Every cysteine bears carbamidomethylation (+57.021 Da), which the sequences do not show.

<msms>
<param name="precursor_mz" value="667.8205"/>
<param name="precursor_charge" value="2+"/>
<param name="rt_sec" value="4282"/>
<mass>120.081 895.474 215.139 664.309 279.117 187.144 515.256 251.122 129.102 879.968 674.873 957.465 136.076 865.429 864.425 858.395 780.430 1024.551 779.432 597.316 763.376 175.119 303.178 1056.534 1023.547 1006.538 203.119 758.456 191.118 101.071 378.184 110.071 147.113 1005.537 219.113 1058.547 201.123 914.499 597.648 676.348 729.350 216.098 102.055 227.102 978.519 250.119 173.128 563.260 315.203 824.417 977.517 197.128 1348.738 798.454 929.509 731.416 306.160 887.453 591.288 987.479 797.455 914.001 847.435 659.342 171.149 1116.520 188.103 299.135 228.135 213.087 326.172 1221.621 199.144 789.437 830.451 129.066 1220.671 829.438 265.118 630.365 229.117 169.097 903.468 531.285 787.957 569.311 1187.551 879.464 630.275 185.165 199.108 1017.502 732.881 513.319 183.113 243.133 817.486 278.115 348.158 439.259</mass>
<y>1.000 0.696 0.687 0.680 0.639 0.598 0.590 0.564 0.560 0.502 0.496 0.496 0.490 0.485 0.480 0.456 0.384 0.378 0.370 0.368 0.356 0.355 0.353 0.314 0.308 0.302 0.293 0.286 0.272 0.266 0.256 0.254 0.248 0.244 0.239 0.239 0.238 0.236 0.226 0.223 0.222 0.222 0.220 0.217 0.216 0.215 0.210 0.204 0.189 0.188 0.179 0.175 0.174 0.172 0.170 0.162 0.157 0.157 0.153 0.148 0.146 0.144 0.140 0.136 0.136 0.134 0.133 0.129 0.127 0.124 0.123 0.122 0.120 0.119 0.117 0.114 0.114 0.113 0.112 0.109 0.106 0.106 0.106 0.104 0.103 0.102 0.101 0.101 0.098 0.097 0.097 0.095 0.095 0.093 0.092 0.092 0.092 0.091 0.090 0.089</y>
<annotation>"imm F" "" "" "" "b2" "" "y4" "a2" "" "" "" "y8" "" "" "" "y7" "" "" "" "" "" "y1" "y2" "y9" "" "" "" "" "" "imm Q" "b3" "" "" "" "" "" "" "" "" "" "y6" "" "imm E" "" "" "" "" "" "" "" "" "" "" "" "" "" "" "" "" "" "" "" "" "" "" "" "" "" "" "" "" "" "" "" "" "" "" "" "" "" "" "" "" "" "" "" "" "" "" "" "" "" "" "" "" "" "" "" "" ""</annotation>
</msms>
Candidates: {"FMVVEVDPDQR": "90%"}
Modifications: none; Monoisotopic mass: 1333.6336 Da; Explained intensity: 23%; Cleavages seen: 7 of 10; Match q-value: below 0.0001; Order not fixed by the main ion series: F1-M2, V6-D7, P8-D9
Another precursor seems to contribute: ELTSRPLPEITVTQEMR (3+, m/z 667.36): 243.133 -> b2, 306.160 -> y2, 563.260 -> y4, 664.309 -> y5, 763.376 -> y6, 797.455 -> b7, 864.425 -> y7, 1023.547 -> b9

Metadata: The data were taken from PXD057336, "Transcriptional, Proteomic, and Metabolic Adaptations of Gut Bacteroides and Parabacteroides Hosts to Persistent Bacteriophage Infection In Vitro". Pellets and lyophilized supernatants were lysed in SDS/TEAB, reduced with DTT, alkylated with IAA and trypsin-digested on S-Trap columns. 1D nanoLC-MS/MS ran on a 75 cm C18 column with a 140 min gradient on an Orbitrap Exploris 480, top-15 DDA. Enzymatic digestion was performed using trypsin. Which instrument and fragmentation? Orbitrap Exploris 480 and HCD.